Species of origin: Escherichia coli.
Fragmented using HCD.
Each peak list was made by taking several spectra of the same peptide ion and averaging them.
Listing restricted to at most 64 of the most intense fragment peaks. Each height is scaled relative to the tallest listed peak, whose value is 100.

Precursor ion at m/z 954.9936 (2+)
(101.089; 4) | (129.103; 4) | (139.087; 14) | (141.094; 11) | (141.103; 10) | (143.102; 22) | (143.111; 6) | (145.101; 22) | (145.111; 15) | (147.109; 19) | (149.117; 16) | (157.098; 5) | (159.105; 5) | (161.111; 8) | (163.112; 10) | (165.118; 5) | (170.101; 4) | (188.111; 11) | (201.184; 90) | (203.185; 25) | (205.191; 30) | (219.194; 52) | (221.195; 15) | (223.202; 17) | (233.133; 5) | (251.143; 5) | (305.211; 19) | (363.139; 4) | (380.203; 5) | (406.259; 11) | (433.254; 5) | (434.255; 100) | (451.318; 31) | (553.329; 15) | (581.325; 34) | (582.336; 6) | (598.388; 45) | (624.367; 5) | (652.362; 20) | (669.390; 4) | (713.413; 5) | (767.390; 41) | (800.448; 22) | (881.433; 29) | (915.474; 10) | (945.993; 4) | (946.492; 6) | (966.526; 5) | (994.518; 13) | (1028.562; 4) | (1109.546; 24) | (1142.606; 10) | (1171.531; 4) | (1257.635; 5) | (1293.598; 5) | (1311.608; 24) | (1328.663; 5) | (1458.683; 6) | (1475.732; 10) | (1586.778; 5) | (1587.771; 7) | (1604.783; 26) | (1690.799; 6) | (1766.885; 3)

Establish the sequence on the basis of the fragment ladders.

Precursor m/z 954.9936, charge 2+, neutral mass 1907.973 Da.

y-ion ladder, read starting at the C-terminus, from H2O plus a proton (19.018):
y1 451.318: +432.300 = K(+304.21)
y2 598.388: +147.070 = F
y3 713.413: +115.025 = D
y4 800.448: +87.035 = S
y5 915.474: +115.026 = D
y6 1028.562: +113.088 = L/I
y7 1142.606: +114.044 = N
y8 1257.635: +115.029 = D
y9 1328.663: +71.028 = A
y10 1475.732: +147.069 = F
The whole peptide (MH+) lies 433.25 above the last y ion, matching E with the terminal +304.21

b ions read from the N-terminal end; the starting point is a proton (1.007):
b1 434.255: +433.248 = E with the terminal +304.21
b2 581.325: +147.070 = F
b3 652.362: +71.037 = A
b4 767.390: +115.028 = D
b5 881.433: +114.043 = N
b6 994.518: +113.085 = L/I
b7 1109.546: +115.028 = D
b9 1311.608: +202.062 = tentatively A + M, or C + V, or D + S, order unknown
b10 1458.683: +147.075 = F
Subtracting water and the last b ion from MH+: 432.29 = K(+304.21)

The peptide comes out as (itraq8)-EFADNLDSDFK(itraq8), calculated mass 1907.973 Da. The masses do not tell L from I, so that choice is not read from the ladders.

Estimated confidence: 0.99
Interpreted peaks: 451.318 y1+, 598.388 y2+, 713.413 y3+, 800.448 y4+, 915.474 y5+, 1028.562 y6+, 1142.606 y7+, 1257.635 y8+, 1328.663 y9+, 1475.732 y10+, 434.255 b1+, 581.325 b2+, 652.362 b3+, 767.390 b4+, 881.433 b5+, 994.518 b6+, 1109.546 b7+, 1311.608 b9+, 1458.683 b10+, 1293.598 b9-H2O+, 406.259 a1+, 553.329 a2+, 624.367 a3+, 966.526 a6+, 945.993 parent-H2O++, 946.492 parent-NH3++, 305.211 cleaved tag, 582.336 b2+ 13C